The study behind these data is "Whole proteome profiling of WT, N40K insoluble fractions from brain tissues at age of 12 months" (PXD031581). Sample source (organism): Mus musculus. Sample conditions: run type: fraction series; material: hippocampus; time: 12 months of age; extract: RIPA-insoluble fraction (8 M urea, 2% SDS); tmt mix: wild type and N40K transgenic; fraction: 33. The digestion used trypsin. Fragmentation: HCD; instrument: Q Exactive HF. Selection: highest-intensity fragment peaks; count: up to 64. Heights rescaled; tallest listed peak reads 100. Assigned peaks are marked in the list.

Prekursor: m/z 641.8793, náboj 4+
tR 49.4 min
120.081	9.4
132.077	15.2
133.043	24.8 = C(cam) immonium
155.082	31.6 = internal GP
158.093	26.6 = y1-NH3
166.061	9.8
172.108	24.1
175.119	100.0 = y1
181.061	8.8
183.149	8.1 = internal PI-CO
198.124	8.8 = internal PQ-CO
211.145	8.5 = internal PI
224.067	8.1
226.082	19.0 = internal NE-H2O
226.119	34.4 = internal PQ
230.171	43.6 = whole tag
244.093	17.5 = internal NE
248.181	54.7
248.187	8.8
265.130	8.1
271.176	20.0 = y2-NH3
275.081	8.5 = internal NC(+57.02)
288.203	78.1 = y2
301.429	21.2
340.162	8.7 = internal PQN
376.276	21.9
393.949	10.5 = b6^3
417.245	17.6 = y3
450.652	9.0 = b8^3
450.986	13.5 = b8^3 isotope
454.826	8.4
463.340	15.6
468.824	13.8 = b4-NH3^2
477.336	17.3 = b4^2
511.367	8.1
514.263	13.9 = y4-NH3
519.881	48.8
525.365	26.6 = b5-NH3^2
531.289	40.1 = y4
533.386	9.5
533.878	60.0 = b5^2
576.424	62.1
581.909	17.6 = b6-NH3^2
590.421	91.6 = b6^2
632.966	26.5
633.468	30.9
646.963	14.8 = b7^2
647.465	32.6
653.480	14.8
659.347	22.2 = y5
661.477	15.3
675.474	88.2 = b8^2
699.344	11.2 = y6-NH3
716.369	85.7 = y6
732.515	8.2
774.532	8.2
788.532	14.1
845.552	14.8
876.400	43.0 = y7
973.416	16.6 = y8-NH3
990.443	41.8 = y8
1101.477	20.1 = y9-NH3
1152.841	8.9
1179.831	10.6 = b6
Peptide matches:
  (+229.16)-K(+229.16)RPIILIGPQNC(+57.02)GQNELR, 0.99
PTMs: a TMT 6/10/11-plex tag on the N-terminus, a TMT 6/10/11-plex tag on K1 and carbamidomethylation on C12; Chemical formula: C106[13C]8H196N32[15N]2O30S; Monoisotopic mass: 2563.4786 Da; Explained intensity: 68%; Cleavages seen: 13 of 17; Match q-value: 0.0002; Organism: Mus musculus; Neutral mass: 2563.488 Da; Residues the ladder does not order: K1-I4, P9-Q10